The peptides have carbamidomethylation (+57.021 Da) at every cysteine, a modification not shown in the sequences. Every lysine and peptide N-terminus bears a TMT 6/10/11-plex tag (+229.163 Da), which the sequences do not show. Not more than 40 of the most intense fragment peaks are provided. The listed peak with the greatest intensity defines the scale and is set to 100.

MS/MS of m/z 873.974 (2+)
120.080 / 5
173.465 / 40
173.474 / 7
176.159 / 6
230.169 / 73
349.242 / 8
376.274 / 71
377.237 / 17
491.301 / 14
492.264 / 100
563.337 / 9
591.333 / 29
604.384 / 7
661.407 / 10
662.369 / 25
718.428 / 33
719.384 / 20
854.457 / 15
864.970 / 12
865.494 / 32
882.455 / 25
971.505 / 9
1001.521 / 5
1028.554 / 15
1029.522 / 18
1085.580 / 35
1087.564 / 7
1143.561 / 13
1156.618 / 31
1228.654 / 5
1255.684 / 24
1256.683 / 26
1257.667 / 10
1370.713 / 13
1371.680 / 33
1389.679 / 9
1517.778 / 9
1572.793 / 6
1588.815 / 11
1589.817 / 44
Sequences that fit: {"FDVAGYFGGLDK": 0.99}
Elemental formula: C77[13C]8H125N15[15N]2O22; Share of listed intensity explained: 82%; Protein match: 5-hydroxyisourate hydrolase (CTHT_0061640, G0SFD3); Position in protein: 100-111; Measured neutral mass: 1745.933 Da
What each peak is: 492.264 b2, 230.169 whole tag, 376.274 y1, 1085.580 y8, 1371.680 b11, 718.428 y5, 865.494 y6, 1156.618 y9, 591.333 b3, 1256.683 y10 M+1, 882.455 b6, 662.369 b4, 1255.684 y10, 719.384 b5, 1029.522 b7, 377.237 b1, 854.457 a6, 1028.554 y7, 491.301 y2, 1370.713 y11, 1143.561 b9, 864.970 precursor-H2O(2+), 661.407 y4, 563.337 a3, 349.242 a1, 604.384 y3, 120.080 imm(F), 1001.521 a7

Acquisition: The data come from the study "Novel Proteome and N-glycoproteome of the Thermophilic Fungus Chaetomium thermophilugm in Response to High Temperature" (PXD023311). In terms of species, the sample is from Thermochaetoides thermophila. Recorded for this sample: strain: CGMCC 3.17990; material: mycelium; medium: CCM medium; time: 3 days growth; temperature: 30, 50 and 55 °C mixed in one TMT set; fraction: 12. Peptides were produced with trypsin as the protease. Peptides were fragmented with HCD and the spectra were recorded on Q Exactive Plus.